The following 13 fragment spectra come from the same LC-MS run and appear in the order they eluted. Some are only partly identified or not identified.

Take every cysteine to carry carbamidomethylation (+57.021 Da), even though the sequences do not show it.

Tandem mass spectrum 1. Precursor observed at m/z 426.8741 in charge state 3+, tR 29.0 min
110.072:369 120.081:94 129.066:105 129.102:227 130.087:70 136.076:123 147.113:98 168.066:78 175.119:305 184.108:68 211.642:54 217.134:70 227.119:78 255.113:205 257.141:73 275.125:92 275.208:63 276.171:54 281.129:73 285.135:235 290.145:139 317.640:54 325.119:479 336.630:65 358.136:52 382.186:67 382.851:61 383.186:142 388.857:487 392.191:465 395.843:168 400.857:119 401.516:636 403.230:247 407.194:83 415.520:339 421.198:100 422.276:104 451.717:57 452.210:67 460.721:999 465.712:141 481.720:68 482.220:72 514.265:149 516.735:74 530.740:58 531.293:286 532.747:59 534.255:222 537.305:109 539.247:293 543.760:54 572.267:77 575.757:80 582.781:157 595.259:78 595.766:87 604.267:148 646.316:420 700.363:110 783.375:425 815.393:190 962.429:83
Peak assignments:
110.072 → immonium H
120.081 → immonium F
175.119 → y1
184.108 → a2
257.141 → y4-H2O++
275.125 → int. HH
285.135 → int. FH
290.145 → y2
382.186 → int. PFH
383.186 → y6-H2O++
388.857 → y9+++
392.191 → y6++
403.230 → y3
421.198 → prec-NH3+++
451.717 → y7-H2O++
452.210 → y7-NH3++
460.721 → y7++
514.265 → y4-NH3
531.293 → y4
534.255 → y8++
582.781 → y9++
646.316 → y5
783.375 → y6
Potential peptides:
  NPFHHDQLDR, 0.90
Order not fixed by the main ion series: none

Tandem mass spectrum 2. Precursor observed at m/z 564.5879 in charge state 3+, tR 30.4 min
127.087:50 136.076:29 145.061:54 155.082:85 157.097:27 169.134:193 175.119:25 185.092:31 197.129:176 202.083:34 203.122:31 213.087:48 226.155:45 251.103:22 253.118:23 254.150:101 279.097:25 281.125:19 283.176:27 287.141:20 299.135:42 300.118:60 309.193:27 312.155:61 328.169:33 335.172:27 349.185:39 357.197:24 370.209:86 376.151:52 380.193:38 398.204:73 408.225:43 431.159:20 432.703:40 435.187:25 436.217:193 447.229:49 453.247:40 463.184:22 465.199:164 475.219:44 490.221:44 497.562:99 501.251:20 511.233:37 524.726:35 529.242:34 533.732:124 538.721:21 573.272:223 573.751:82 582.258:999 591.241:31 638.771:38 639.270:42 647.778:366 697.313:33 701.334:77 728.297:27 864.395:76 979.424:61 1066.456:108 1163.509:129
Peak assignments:
127.087 → int. GP-CO
136.076 → immonium Y
145.061 → b2
155.082 → int. GP
157.097 → int. PS-CO
169.134 → int. PV-CO
175.119 → y1
185.092 → int. PS
197.129 → int. PV
202.083 → b3
251.103 → int. DY-CO
254.150 → int. GPV
279.097 → int. DY
281.125 → b4-H2O
287.141 → y5++
299.135 → b4
300.118 → int. PSD
328.169 → int. PVM
349.185 → y3
370.209 → a5
380.193 → b5-H2O
398.204 → b5
431.159 → int. MPSD
432.703 → y7++
436.217 → y4
463.184 → int. PSDY
497.562 → y13+++
501.251 → a6
511.233 → b6-H2O
524.726 → y9-H2O++
529.242 → b6
533.732 → y9++
573.272 → y5
582.258 → y10++
591.241 → int. PSDYQ
638.771 → y11-H2O++
639.270 → y11-NH3++
647.778 → y11++
697.313 → y12++
701.334 → y6
728.297 → int. PSDYQH
864.395 → y7
979.424 → y8
1066.456 → y9
1163.509 → y10
Potential peptides:
  SGGPVMPSDYQHSSSR, 0.99
Order not fixed by the main ion series: S1-G2

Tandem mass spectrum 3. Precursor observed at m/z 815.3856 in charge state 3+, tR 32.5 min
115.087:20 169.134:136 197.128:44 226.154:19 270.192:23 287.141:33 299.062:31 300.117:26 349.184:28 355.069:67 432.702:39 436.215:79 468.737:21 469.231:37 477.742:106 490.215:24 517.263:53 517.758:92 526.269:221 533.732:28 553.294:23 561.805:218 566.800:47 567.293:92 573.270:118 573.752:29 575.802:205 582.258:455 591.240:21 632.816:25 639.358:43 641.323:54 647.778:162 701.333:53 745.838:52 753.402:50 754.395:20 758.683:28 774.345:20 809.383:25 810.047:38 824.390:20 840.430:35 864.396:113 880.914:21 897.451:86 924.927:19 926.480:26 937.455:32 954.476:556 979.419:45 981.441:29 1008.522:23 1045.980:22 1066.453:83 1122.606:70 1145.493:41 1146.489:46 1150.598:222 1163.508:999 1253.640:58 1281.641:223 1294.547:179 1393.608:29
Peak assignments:
169.134 → int. PV-CO
197.128 → int. PV
270.192 → b2
287.141 → y5++
300.117 → int. PSD
349.184 → y3
432.702 → y7++
436.215 → y4
468.737 → b11-H2O++
469.231 → b11-NH3++
477.742 → b11++
490.215 → y8++
517.263 → b12-H2O++
517.758 → b12-NH3++
526.269 → b12++
533.732 → y9++
566.800 → b13-H2O++
567.293 → b13-NH3++
573.270 → y5
575.802 → b13++
582.258 → y10++
591.240 → int. PSDYQ
639.358 → b7
641.323 → b14++
647.778 → y11++
701.333 → y6
745.838 → y13++
753.402 → b8
774.345 → y14++
809.383 → prec-H2O+++
840.430 → b9
864.396 → y7
897.451 → b10
926.480 → a11
937.455 → b11-NH3
954.476 → b11
979.419 → y8
1066.453 → y9
1122.606 → a13
1145.493 → y10-H2O
1146.489 → y10-NH3
1150.598 → b13
1163.508 → y10
1253.640 → a14
1281.641 → b14
1294.547 → y11
1393.608 → y12
Potential peptides:
  RLGPSGANSGGPVMPSDYQHSSSR, 0.99
Order not fixed by the main ion series: R1-L2, G3-A7, S22-R24

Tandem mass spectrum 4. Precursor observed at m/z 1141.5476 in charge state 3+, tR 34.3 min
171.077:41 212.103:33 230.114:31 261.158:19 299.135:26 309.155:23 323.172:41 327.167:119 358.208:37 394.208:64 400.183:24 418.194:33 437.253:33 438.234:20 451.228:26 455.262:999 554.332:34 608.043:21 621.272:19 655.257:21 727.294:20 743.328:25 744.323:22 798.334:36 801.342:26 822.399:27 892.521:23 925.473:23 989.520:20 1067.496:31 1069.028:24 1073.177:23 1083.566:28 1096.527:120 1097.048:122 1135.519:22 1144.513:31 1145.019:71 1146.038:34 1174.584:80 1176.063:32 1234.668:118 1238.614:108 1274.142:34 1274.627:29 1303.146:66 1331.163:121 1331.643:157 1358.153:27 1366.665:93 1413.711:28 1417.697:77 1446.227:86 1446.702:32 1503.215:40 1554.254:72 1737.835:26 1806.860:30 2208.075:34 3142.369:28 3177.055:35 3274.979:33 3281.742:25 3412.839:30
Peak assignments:
171.077 → b2-H2O
212.103 → int. PN
230.114 → int. TQ
261.158 → y2
299.135 → b3-H2O
309.155 → int. PPN
358.208 → y3
400.183 → b4-H2O
418.194 → b4
437.253 → y4-H2O
438.234 → y4-NH3
455.262 → y4
554.332 → y5
744.323 → b8-H2O
801.342 → b9-H2O
1083.566 → y10
1096.527 → y22++
1135.519 → prec-H2O+++
1174.584 → y24++
1238.614 → y26++
1274.142 → y27++
1331.163 → y29++
1358.153 → y30-NH3++
1366.665 → y30++
1413.711 → y13
1503.215 → y33++
Potential peptides:
  STQTN[Deamidated]GTAGGAGAGVGGTGAGLQHSQDSSLNQVPPNK, 0.90
Order not fixed by the main ion series: S1-T4, N5-T7, G12-A13, G14-V15, G16-H24, S25-D27, S28-Q32, N36-K37

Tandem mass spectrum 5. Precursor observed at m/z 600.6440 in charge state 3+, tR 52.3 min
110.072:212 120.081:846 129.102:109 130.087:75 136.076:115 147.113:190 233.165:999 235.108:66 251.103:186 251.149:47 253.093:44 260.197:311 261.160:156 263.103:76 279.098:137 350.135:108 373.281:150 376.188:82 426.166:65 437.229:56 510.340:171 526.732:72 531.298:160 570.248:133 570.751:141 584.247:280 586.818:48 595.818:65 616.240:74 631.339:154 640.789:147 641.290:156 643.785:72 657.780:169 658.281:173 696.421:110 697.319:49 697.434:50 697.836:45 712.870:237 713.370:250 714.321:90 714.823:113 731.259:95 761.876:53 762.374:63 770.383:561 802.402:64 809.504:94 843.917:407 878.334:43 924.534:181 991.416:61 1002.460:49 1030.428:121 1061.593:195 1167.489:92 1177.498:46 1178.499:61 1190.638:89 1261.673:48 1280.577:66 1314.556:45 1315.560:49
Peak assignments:
110.072 → immonium H
120.081 → immonium F
129.102 → y1-H2O
130.087 → y1-NH3
136.076 → immonium Y
147.113 → y1
233.165 → a2
235.108 → int. YA
251.103 → int. DY-CO
251.149 → int. HI
253.093 → int. HD
260.197 → y2
261.160 → b2
263.103 → int. FD
279.098 → int. DY
350.135 → int. DYA
373.281 → y3
376.188 → b3
426.166 → int. FDY
437.229 → int. LWH
510.340 → y4
531.298 → y8++
586.818 → y9-H2O++
595.818 → y9++
631.339 → y10++
696.421 → y5
712.870 → y11++
713.370 → y11++ iso1
714.321 → b11++
714.823 → b11++ iso1
761.876 → y12-NH3++
762.374 → y12-NH3++ iso1
770.383 → y12++
809.504 → y6
843.917 → y13++
924.534 → y7
991.416 → b8
1061.593 → y8
1190.638 → y9
1261.673 → y10
Potential peptides:
  LFDYAEHDLWHIIK, 0.99
Order not fixed by the main ion series: none

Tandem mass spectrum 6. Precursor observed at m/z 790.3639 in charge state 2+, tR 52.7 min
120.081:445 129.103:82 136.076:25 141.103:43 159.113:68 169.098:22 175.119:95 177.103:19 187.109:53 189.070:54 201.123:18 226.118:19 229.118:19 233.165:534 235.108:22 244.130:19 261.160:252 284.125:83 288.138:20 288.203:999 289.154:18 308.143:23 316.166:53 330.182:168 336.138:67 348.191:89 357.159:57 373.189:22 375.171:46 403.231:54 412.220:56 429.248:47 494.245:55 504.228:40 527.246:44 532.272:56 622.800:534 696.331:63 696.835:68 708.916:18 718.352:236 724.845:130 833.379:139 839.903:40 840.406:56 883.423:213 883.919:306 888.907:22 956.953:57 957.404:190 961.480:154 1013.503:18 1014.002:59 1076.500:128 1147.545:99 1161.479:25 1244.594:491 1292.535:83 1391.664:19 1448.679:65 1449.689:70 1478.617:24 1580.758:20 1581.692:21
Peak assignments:
120.081 → immonium F
141.103 → int. PA-CO
169.098 → int. PA
175.119 → y1
189.070 → b2
201.123 → int. DI-CO
229.118 → int. DI
244.130 → int. DK
284.125 → int. PAD
288.203 → y2
308.143 → a3
316.166 → int. FPA
336.138 → b3
373.189 → int. GFPA
403.231 → y3
412.220 → int. PADK
504.228 → b5
527.246 → int. PADKD
532.272 → y4
622.800 → y10++
696.331 → y11++
696.835 → y11++ iso1
718.352 → y5
724.845 → y12++
833.379 → y6
961.480 → y7
1076.500 → y8
1147.545 → y9
1244.594 → y10
1292.535 → b11
1391.664 → y11
1448.679 → y12
1449.689 → y12 iso1
Potential peptides:
  MGFPADKDWEDIR, 0.99
Order not fixed by the main ion series: none

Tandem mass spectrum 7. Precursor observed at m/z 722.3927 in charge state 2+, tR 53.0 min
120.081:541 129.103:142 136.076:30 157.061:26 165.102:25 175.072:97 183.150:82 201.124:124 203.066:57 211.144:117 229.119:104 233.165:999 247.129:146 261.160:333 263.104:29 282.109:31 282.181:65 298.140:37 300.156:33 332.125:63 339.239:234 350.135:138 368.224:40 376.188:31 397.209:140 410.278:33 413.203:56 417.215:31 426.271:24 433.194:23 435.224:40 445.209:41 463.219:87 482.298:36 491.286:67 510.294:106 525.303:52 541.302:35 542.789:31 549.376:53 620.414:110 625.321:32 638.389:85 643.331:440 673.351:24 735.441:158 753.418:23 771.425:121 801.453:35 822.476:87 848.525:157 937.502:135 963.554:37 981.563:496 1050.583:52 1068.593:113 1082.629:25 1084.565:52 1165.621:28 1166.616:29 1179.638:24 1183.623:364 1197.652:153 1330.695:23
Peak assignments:
120.081 → immonium F
175.072 → int. N[Deamidated]S-CO
183.150 → int. PL-CO
203.066 → int. N[Deamidated]S
211.144 → int. PL
229.119 → y2-H2O
233.165 → a2
247.129 → y2
261.160 → b2
263.104 → int. FN[Deamidated]
282.181 → int. PLA
300.156 → int. LAD
332.125 → int. FN[Deamidated]S-H2O
339.239 → int. PLK
350.135 → int. FN[Deamidated]S
376.188 → b3
397.209 → int. PLAD
410.278 → int. KPLA
413.203 → int. N[Deamidated]SPL
426.271 → int. SPLK
433.194 → y4
435.224 → a4
445.209 → b4-H2O
463.219 → b4
491.286 → y9++
510.294 → int. PLADL
549.376 → int. PLKPL
620.414 → int. PLKPLA
625.321 → y6-H2O
643.331 → y6
673.351 → b6
753.418 → y7-H2O
771.425 → y7
801.453 → b7
963.554 → y9-H2O
981.563 → y9
1050.583 → y10-H2O
1068.593 → y10
1082.629 → b10
1165.621 → y11-H2O
1166.616 → y11-H2O iso1
1179.638 → b11-H2O
1183.623 → y11
1197.652 → b11
1330.695 → y12
Potential peptides:
  LFN[Deamidated]SPLKPLADLD, 0.99
Order not fixed by the main ion series: P5-L6, P8-L9, L12-D13

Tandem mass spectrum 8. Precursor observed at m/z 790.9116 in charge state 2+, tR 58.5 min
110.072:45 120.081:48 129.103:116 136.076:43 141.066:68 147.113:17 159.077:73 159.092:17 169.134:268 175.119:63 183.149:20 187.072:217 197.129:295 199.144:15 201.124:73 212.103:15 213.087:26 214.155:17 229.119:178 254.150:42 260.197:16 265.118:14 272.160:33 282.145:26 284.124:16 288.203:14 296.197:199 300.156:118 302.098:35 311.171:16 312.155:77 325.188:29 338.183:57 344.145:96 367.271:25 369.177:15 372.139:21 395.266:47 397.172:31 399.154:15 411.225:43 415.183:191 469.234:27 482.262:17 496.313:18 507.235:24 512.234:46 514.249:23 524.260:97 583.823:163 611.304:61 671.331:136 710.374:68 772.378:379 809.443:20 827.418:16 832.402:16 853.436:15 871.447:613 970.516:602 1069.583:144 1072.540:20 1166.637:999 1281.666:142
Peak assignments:
120.081 → immonium F
136.076 → immonium Y
159.077 → a2
159.092 → immonium W
169.134 → int. PV-CO
175.119 → y1
187.072 → b2
197.129 → int. PV
199.144 → int. VV
201.124 → int. VT
213.087 → int. DP
229.119 → int. DL
272.160 → a3
282.145 → b3-H2O
296.197 → int. PVV
300.156 → b3
312.155 → int. DPV
338.183 → y2
344.145 → int. DLD
395.266 → int. PVVV
397.172 → b4-H2O
411.225 → int. DPVV
415.183 → b4
496.313 → int. PVVVT
507.235 → y3-NH3
512.234 → b5
524.260 → y3
583.823 → y9++
611.304 → b6
671.331 → y4
710.374 → b7
772.378 → y5
809.443 → b8
853.436 → y6-H2O
871.447 → y6
970.516 → y7
1069.583 → y8
1166.637 → y9
1281.666 → y10
Potential peptides:
  ADLDPVVVTFWYR, 0.99
Order not fixed by the main ion series: A1-D2

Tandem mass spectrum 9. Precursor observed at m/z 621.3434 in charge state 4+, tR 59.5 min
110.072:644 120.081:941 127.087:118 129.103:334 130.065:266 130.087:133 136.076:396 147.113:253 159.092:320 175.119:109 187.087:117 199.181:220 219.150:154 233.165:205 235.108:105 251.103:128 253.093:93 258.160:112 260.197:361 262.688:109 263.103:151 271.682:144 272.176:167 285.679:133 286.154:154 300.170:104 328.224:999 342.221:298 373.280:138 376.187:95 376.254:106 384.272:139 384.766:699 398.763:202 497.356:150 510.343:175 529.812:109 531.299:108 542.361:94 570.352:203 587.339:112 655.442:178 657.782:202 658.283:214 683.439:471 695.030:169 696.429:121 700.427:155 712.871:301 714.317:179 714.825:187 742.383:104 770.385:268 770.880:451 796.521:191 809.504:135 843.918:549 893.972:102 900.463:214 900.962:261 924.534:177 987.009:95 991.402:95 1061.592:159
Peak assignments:
110.072 → immonium H
120.081 → immonium F
129.103 → y1-H2O
130.087 → y1-NH3
136.076 → immonium Y
147.113 → y1
159.092 → immonium W
235.108 → int. YA
253.093 → int. HD
258.160 → int. VW-CO
260.197 → y2
263.103 → int. FD
272.176 → int. WL-CO
285.679 → b4++
286.154 → int. VW
300.170 → int. WL
342.221 → b5++
373.280 → y3
376.187 → int. LFD
384.272 → b3
398.763 → b6++
510.343 → y4
529.812 → b8++
531.299 → y8++
542.361 → a4
570.352 → b4
655.442 → a5
683.439 → b5
712.871 → y11++
770.385 → y12++
770.880 → y12++ iso1
796.521 → b6
809.504 → y6
843.918 → y13++
893.972 → b14++
900.463 → y14++
900.962 → y14++ iso1
924.534 → y7
987.009 → b15++
1061.592 → y8
Potential peptides:
  RKVWLLFDYAEHDLWHIIK, 0.99
Order not fixed by the main ion series: R1-V3, Y9-E11

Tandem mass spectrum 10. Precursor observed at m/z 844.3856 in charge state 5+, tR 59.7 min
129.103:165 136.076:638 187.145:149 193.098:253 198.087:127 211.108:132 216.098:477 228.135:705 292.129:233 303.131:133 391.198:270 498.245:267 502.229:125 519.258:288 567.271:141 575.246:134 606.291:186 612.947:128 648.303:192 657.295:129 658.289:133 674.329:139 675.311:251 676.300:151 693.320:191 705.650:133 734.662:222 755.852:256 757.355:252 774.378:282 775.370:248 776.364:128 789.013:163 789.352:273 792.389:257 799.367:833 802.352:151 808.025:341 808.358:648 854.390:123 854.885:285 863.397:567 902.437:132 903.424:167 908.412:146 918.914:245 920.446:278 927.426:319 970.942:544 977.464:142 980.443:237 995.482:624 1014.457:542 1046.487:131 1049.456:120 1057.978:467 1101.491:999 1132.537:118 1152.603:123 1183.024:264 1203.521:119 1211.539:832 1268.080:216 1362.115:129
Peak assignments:
136.076 → immonium Y
198.087 → int. QS-H2O
211.108 → b2-NH3
216.098 → int. QS
228.135 → b2
292.129 → int. YQ
303.131 → int. QSS
391.198 → b3
498.245 → y8++
502.229 → b4-NH3
519.258 → b4
606.291 → b5
648.303 → y10++
675.311 → b6-H2O
676.300 → b6-NH3
693.320 → b6
705.650 → y18+++
734.662 → y19+++
755.852 → y12++
774.378 → b7-H2O
775.370 → b7-NH3
789.013 → y20+++
789.352 → y20+++ iso1
792.389 → b7
799.367 → y13++
808.025 → y21+++
808.358 → y21+++ iso1
854.390 → y14-H2O++
854.885 → y14-NH3++
863.397 → y14++
902.437 → b8-H2O
903.424 → b8-NH3
908.412 → y24+++
918.914 → y15-NH3++
920.446 → b8
927.426 → y15++
970.942 → y16++
977.464 → b9
995.482 → y8
1014.457 → y17++
1046.487 → b10-H2O
1049.456 → y18-NH3++
1057.978 → y18++
1101.491 → y19++
1132.537 → y9
1183.024 → y20++
1211.539 → y21++
1268.080 → y22++
1362.115 → y24++
Potential peptides:
  LNYQSSVQGSSQSQSTLGYSSSSQQSSQYHPSHQAHRY selected as M+1, 0.80

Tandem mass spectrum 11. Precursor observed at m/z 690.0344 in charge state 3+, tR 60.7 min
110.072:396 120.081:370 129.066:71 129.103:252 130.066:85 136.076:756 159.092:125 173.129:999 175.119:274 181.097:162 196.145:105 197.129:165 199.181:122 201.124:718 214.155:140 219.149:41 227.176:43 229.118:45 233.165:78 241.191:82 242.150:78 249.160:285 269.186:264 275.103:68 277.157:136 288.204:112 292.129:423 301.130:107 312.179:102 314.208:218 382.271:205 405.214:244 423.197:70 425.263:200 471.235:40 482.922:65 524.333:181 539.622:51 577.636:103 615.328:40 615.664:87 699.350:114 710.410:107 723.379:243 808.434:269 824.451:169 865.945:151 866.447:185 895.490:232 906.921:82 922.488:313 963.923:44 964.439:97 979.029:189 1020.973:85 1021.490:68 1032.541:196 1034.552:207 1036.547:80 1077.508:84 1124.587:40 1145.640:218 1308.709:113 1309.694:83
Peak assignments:
110.072 → immonium H
136.076 → immonium Y
159.092 → immonium W
175.119 → y1
197.129 → a2
312.179 → y2
423.197 → int. DGIH
425.263 → y3
471.235 → int. GIHY
524.333 → y4
577.636 → y14+++
615.328 → y15+++
615.664 → y15+++ iso1
710.410 → y5
723.379 → y11++
808.434 → y13++
824.451 → y6
865.945 → y14++
866.447 → y14++ iso1
895.490 → y7
922.488 → y15++
979.029 → y16++
1032.541 → y8
1034.552 → prec++
1036.547 → b9
1145.640 → y9
1308.709 → y10
Potential peptides:
  [Gln->pyro-Glu]-QILDGIHYLHANWVLHR, 0.99
Order not fixed by the main ion series: G5-I6

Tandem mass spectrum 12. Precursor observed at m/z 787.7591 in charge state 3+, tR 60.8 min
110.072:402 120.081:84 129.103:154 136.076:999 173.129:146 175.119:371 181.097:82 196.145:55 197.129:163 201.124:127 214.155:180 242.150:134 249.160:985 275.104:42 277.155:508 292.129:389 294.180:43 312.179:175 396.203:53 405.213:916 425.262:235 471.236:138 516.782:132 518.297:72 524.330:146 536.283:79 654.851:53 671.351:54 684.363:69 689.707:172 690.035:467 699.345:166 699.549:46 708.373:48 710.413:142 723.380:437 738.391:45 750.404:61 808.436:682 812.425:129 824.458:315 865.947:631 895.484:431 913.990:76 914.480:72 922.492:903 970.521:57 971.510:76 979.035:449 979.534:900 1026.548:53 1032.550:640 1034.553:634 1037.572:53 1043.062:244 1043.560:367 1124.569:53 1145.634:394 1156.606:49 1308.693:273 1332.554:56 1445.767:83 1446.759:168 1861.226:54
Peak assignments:
110.072 → immonium H
136.076 → immonium Y
175.119 → y1
214.155 → int. QI-CO
242.150 → int. QI
249.160 → a2
277.155 → b2
292.129 → int. YQ
312.179 → y2
405.213 → b3
425.262 → y3
471.236 → int. GIHY
516.782 → y8++
518.297 → b4
524.330 → y4
654.851 → y10++
710.413 → y5
723.380 → y11++
808.436 → y13++
824.458 → y6
865.947 → y14++
895.484 → y7
922.492 → y15++
970.521 → y16-NH3++
979.035 → y16++
979.534 → y16++ iso1
1032.550 → y8
1034.553 → y17-NH3++
1043.062 → y17++
1043.560 → y17++ iso1
1145.634 → y9
1308.693 → y10
1445.767 → y11
Potential peptides:
  LYQILDGIHYLHANWVLHR, 0.99
Order not fixed by the main ion series: L1-Y2, G7-I8

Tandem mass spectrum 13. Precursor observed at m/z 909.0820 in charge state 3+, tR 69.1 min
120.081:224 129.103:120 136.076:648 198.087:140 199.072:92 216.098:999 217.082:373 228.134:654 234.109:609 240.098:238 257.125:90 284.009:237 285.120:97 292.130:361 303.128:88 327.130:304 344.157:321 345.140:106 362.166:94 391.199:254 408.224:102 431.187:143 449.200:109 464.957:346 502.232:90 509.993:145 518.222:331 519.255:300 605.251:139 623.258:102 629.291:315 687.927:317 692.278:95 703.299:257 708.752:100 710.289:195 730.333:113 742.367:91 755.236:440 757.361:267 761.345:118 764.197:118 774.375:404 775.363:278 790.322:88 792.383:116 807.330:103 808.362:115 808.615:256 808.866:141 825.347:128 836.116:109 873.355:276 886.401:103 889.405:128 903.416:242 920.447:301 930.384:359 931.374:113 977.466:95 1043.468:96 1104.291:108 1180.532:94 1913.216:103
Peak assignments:
136.076 → immonium Y
216.098 → y2-H2O
217.082 → y2-NH3
228.134 → b2
234.109 → y2
257.125 → int. QQ
285.120 → int. QSS-H2O
292.130 → int. YQ
303.128 → int. QSS
344.157 → y3-H2O
345.140 → y3-NH3
362.166 → y3
391.199 → b3
431.187 → y4-H2O
449.200 → y4
502.232 → b4-NH3
518.222 → y5-H2O
519.255 → b4
605.251 → y6-H2O
623.258 → y6
692.278 → y7-H2O
710.289 → y7
774.375 → b7-H2O
775.363 → b7-NH3
792.383 → b7
873.355 → y8
903.416 → prec-NH3+++
920.447 → b8
930.384 → y9
977.466 → b9
1043.468 → y10
Potential peptides:
  LNYQSSVQGSSQSQSTLGYSSSSQQS, 0.99
Order not fixed by the main ion series: L1-N2, S5-V7, S10-T16, Q25-S26

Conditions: The analysed material came from Homo sapiens. Fragmentation technique: HCD.